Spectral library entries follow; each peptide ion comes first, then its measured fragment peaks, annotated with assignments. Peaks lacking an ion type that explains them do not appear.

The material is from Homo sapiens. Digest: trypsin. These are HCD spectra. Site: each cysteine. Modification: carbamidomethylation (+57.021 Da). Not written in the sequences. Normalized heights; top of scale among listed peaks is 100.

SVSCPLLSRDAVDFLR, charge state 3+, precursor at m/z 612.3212
120.081 43 immonium F
133.043 8 immonium C(cam)
158.093 6 y1-NH3+
159.113 100 a2+
175.119 36 y1+
187.108 28 b2+
376.185 6 internal DFL
435.272 34 y3+
596.330 8 y10++
652.867 8 y11++
692.884 6 y12-NH3++
701.396 45 y12++
720.404 10 y6+
824.926 42 y14++
825.428 51 y14++ 13C
1061.540 8 y9-NH3+
Estimated probability: 0.99